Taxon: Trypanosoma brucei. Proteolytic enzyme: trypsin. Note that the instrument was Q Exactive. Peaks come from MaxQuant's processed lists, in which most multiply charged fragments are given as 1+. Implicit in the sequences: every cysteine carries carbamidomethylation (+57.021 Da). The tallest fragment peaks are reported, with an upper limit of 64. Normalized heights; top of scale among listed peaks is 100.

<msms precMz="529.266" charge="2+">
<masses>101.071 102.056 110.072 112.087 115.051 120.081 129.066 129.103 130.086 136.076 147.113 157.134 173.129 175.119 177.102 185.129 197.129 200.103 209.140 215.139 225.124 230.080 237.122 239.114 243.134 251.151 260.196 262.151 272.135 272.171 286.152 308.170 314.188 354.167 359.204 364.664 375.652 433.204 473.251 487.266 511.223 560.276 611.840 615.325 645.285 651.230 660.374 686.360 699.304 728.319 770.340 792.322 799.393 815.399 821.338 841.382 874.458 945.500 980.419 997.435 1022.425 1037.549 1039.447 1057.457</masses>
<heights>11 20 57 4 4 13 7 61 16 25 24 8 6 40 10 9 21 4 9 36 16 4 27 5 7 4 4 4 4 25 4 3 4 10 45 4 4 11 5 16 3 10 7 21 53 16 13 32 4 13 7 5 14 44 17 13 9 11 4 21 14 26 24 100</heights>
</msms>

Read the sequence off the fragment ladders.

Precursor at m/z 529.266 and 2+, hence neutral mass 1056.517 Da.

Stepping through the y ions from the C-terminus, beginning from water plus a proton (19.018):
y1 175.119: +156.101 = R
y2 262.151: +87.032 = S
y3 359.204: +97.053 = P
y4 487.266: +128.062 = Q
y5 615.325: +128.059 = Q
y6 686.360: +71.035 = A
y7 815.399: +129.039 = E
How far from the last y ion to MH+? 242.13 = tentatively E + L/I, or K + N, order unknown

So far the sequence reads <gap 242.13>EAQQPSR, with masses in place of the unread parts.

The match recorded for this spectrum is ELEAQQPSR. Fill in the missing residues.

- EL: calculated 242.127, observed 242.13
Whole peptide: calculated 1056.520 Da, measured 1056.517.

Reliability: 0.99
Labelled peaks: immonium Q 101.071 | a1+ 102.056 | immonium R-NH3 112.087 | y1+ 175.119 | a2+ 215.139 | b2-H2O+ 225.124 | b2+ 243.134 | y2+ 262.151 | y5++ 308.170 | b3-H2O+ 354.167 | y3+ 359.204 | y4+ 487.266 | y5+ 615.325 | y6+ 686.360 | y7+ 815.399